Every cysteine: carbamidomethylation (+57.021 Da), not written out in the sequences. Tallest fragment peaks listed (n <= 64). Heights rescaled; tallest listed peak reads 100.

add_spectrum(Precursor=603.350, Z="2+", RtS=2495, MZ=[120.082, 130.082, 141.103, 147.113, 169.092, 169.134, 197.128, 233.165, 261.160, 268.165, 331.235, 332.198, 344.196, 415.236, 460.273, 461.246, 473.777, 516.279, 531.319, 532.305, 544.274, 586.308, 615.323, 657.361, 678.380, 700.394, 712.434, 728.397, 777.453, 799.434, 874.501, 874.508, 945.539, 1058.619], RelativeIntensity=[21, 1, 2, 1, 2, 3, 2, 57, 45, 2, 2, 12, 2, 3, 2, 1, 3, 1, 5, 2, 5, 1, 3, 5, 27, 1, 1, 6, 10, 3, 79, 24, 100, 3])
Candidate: FIAPVFAELAK
How sure: 0.99
Competing matches: none found
Mods: none | Theoretical neutral mass: 1204.6856 Da | Matched intensity: 88% | From protein: Thioredoxin H-type 1 (E6C27_scaffold82G005360, A0A5A7VIA6) | Location: 44-54 | Organism: Cucumis melo | Observed mass: 1204.685 Da | Stretches of unproven order: L9-A10
Peak annotations: 945.539 [y9], 874.501 [y8], 233.165 [a2], 261.160 [b2], 678.380 [y6], 120.082 [immonium F], 332.198 [b3], 777.453 [y7], 544.274 [PVFAE internal], 657.361 [PVFAEL internal], 531.319 [y5], 169.134 [PV-CO internal], 1058.619 [y10], 415.236 [APVF internal], 197.128 [PV internal], 460.273 [y4], 331.235 [y3], 344.196 [PVF internal], 268.165 [APV internal], 147.113 [y1]

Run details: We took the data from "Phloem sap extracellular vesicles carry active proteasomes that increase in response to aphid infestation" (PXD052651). The sample under study is from Cucumis melo var. momordica. Phloem sap EVs purified, processed by automated SP3 on carboxylate magnetic beads, trypsin digested; nanoLC C18 60 min gradient on TripleTOF 6600plus, data-dependent acquisition. Sample details: material: phloem sap extracellular vesicles. Digestion was done with trypsin. The mass spectrometer used for acquisition was TripleTOF 5600.